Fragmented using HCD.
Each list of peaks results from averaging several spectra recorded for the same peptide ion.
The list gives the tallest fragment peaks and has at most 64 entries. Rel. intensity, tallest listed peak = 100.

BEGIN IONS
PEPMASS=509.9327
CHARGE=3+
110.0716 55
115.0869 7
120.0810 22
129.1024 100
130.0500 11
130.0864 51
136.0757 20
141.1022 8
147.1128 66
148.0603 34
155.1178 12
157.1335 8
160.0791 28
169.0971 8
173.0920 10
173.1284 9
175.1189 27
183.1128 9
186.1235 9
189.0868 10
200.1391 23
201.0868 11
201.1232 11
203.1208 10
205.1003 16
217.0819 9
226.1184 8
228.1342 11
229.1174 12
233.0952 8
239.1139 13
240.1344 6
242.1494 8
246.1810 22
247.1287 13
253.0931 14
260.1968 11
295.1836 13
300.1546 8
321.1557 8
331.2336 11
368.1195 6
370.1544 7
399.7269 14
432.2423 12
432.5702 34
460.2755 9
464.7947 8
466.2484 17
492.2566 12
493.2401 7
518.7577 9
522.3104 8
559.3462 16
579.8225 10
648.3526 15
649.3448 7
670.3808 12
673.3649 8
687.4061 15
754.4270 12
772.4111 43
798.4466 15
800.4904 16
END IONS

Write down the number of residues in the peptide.
Residues: 13.

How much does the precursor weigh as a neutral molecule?
1526.776 Da, calculated as (m/z − 1.00728) × 3.

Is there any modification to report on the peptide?
Yes, record deamidation on N5.

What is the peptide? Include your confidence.
1. MTHDN[Deamidated]KLQVEAIK (confidence 0.99)

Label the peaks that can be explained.
* 129.10 = y1-H2O
* 147.11 = y1
* 110.07 = imm. H
* 130.09 = y1-NH3
* 432.57 = y11+++
* 466.25 = y12+++
* 800.49 = y7
* 205.10 = a2
* 559.35 = y5
* 687.41 = y6
* 648.35 = y11++
* 670.38 = y6-NH3
* 260.20 = y2
* 331.23 = y3
* 579.82 = y10++
* 460.28 = y4
* 233.10 = b2
* 300.15 = internal VEA
* 464.79 = y8++
* 522.31 = y9++
* 370.15 = b3
* 368.12 = internal HDN[Deamidated]